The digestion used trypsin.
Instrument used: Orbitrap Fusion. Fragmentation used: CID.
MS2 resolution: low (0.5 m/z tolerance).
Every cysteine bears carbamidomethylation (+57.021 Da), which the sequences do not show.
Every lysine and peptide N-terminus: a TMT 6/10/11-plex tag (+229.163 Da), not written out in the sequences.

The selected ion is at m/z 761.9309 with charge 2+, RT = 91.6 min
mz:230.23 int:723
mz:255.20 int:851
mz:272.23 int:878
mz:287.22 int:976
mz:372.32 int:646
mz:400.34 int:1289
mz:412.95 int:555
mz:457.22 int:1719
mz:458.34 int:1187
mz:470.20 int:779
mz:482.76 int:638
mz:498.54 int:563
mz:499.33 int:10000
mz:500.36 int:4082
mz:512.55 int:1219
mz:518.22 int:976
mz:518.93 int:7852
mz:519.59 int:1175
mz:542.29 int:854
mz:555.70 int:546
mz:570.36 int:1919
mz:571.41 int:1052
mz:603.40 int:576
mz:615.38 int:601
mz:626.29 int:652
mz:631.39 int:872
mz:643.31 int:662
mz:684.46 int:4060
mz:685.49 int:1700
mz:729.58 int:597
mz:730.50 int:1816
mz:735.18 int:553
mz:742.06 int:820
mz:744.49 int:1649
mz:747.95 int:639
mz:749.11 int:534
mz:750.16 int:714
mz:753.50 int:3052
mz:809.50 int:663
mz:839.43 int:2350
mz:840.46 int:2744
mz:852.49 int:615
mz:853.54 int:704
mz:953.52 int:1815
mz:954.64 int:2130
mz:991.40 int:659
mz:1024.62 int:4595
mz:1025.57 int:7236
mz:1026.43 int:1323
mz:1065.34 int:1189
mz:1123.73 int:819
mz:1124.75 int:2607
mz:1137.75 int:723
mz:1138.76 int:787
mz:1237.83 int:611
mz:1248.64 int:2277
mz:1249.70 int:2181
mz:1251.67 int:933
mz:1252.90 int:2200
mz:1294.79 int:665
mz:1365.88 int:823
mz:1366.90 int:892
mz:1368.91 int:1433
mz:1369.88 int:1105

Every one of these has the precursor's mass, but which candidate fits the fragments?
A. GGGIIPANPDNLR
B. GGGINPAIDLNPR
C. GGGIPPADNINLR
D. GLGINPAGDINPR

The answer is D.

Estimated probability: 0.99
Ions assigned: y2 +PR = 272.23, y4 +IN = 499.33, y8 = 839.43, y9 +N = 953.52, y11 +GI = 1123.73, b1 +G = 287.22, b2 +L = 400.34, b3 +G = 457.22, b4 +I = 570.36, b5 +N = 684.46, b7 +PA = 852.49, b9 +GD = 1024.62, b10 +I = 1137.75, b11 +N = 1251.67, y2-NH3 = 255.20, a2 = 372.32, y4 isotope = 500.36, b5 isotope = 685.49